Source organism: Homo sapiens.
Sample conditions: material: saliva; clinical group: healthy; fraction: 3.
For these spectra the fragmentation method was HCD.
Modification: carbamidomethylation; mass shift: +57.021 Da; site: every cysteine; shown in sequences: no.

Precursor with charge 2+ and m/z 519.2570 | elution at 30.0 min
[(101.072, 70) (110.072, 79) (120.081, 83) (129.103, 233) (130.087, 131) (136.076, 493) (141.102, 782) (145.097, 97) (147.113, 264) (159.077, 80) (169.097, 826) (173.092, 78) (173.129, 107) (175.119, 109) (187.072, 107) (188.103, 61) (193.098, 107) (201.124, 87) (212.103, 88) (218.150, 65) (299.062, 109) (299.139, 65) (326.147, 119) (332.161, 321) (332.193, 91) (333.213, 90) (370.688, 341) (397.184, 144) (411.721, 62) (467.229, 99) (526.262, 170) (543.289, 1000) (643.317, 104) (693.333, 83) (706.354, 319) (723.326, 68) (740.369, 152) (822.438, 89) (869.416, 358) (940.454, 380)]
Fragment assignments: y1 at 147.113, y2 at 218.150, y3 at 332.193, y5 at 543.289, y6 at 706.354, y7 at 869.416, y8 at 940.454, b2 at 169.097, b3 at 332.161, y1-H2O at 129.103, y1-NH3 at 130.087, y2-NH3 at 201.124, y5-NH3 at 526.262, a2 at 141.102, internal-PN at 212.103, internal-PNN at 326.147, internal-PNNA at 397.184, immonium Y at 136.076
Best match: PAYYPNNAK (very strong)
Modified residues: none
Calculated mass: 1036.4978 Da
Error: +1.6 ppm
Cleavages seen: 7 of 8
Protein's organism: Homo sapiens
Neutral mass: 1036.499 Da
Stretches of unproven order: P5-N6